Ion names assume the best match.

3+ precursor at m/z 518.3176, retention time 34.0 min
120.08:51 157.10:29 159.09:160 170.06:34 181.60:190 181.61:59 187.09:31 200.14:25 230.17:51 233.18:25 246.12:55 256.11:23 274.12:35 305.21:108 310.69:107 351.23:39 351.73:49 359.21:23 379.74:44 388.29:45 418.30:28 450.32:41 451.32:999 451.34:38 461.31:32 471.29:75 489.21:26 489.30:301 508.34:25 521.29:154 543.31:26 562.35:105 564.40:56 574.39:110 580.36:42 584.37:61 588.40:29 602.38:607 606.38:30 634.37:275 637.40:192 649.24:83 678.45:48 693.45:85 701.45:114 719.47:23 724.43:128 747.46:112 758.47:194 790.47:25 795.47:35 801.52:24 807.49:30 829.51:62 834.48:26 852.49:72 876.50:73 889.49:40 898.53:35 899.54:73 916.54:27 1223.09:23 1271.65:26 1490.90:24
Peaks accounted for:
451.32,y1 +K[TMTpro]
637.40,y2 +W
724.43,y3 +S
795.47,y4 +A
852.49,y5 +G
489.30,b2 +[TMTpro]-PS
602.38,b3 +I
701.45,b4 +V
758.47,b5 +G
829.51,b6 +A
916.54,b7 +S
310.69,y2-NH3 2+
834.48,y5-H2O
471.29,b2-H2O
584.37,b3-H2O
898.53,b7-H2O
461.31,a2
574.39,a3
801.52,a6
157.10,internal VG
246.12,internal SW-CO
256.11,internal SW-H2O
274.12,internal SW
159.09,W immonium
305.21,cleaved tag
Proposed sequence: [TMTpro]-PSIVGASWK[TMTpro], probability 0.99
PTMs: a TMTpro tag on the N-terminus and a TMTpro tag on K9
Chemical formula: C60[13C]14H119N13[15N]4O18
Precursor error: +2.5 ppm
Bond coverage: 7 of 8
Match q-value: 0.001
Protein match: Fatty acyl-CoA reductase 1 (Far1, Q922J9)
Precursor neutral mass: 1551.931 Da
Residues the ladder does not order: P1-S2

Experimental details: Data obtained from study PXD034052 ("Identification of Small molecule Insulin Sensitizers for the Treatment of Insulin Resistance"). Material from Mus musculus was analysed. Sample conditions: multiplex: pooled TMTpro-16plex channels of mixed experimental conditions. Proteolysis was carried out with trypsin. The peptide ions were fragmented by HCD; the mass spectrometer was Orbitrap Eclipse.